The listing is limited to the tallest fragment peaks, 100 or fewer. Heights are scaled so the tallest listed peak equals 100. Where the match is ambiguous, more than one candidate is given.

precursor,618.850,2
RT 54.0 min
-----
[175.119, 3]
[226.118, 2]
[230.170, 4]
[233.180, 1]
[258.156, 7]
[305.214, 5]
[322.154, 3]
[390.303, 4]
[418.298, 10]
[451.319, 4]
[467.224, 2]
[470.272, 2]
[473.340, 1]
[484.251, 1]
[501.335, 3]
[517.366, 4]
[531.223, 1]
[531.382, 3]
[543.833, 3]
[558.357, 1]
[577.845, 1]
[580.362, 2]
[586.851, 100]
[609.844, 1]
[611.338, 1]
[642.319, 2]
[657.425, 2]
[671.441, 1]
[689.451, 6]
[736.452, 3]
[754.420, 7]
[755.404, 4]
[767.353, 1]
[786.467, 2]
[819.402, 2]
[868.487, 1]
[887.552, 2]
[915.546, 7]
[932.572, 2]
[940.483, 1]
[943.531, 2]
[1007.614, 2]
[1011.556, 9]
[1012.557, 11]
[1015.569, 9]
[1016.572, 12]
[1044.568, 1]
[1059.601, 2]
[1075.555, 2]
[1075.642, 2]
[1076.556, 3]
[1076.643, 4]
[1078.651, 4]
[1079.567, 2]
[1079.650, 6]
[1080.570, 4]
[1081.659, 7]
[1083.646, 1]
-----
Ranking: {"(+304.21)-IISAPEM(+15.99)R": "90%"}
Modifications: a TMTpro tag on the N-terminus and oxidation on M7; Elemental formula: C47[13C]7H94N12[15N]2O16S; Matched intensity: 55%; Source protein: Insulin-like growth factor-binding protein 5 (IGFBP5, P24593); Residues: 177-184; Protein's organism: Homo sapiens; Residues the ladder does not order: S3-A4, P5-E6
Assignments: y1 (175.119), y2-CH4SO (258.156), cleaved tag (305.214), y2 (322.154), a1 (390.303), b1 (418.298), y4-CH4SO (484.251), y4-NH3 (531.223), b2 (531.382), p-CH4SO²⁺ (586.851), p-H2O²⁺ (609.844), y6-CH4SO (642.319), b4-H2O (671.441), b4 (689.451), y7-CH4SO (755.404), y7 (819.402), a6 (887.552), b6 (915.546), b7-H2O (1044.568)

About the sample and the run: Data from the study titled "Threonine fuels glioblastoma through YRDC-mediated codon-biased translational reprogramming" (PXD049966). The sample originates from Homo sapiens. Recorded for this sample: strain: GSC456; material: glioblastoma stem cells; health: glioblastoma; fraction: 04. The proteins were cleaved with trypsin. The peptide ions were fragmented by HCD; the mass spectrometer was Orbitrap Fusion Lumos.